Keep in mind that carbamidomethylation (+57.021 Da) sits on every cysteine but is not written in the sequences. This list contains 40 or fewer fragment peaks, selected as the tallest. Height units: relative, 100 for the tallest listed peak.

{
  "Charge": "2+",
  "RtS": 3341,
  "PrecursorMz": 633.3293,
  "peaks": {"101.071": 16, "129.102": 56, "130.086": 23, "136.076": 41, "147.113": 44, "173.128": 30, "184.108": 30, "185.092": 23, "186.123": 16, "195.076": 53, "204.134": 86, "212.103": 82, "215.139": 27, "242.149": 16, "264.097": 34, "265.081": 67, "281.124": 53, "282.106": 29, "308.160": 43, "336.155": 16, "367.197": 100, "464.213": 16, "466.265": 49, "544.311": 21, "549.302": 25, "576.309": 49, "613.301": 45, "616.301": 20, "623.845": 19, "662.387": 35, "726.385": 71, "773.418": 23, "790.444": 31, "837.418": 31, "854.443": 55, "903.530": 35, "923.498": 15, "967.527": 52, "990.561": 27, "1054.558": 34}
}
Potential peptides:
1. NPSLQLM[+15.9949]VYGK: 99%
Modifications: oxidation on M7
Mass error: -3.6 ppm
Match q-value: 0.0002
Organism: Segatella baroniae
Neutral mass: 1264.644 Da
Order taken from the database: none
Peak labels: 101.071 [imm. Q]; 129.102 [y1-18]; 130.086 [y1-17]; 136.076 [imm. Y]; 147.113 [y1]; 184.108 [a2]; 185.092 [internal PS]; 186.123 [y2-18]; 195.076 [b2-17]; 204.134 [y2]; 212.103 [b2]; 242.149 [internal LQ]; 281.124 [b3-18]; 282.106 [b3-17]; 367.197 [y3]; 466.265 [y4]; 544.311 [y10-64^2+]; 549.302 [y5-64]; 576.309 [y10^2+]; 613.301 [y5]; 662.387 [y6-64]; 726.385 [y6]; 790.444 [y7-64]; 837.418 [y7-17]; 854.443 [y7]; 903.530 [y8-64]; 967.527 [y8]; 990.561 [y9-64]; 1054.558 [y9]

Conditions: This one is from Segatella baroniae B14. Conditions of this sample: strain: B14; material: cells; medium: M2-B. Proteins were proteolysed with trypsin. Spectra were recorded on Q Exactive HF using HCD fragmentation.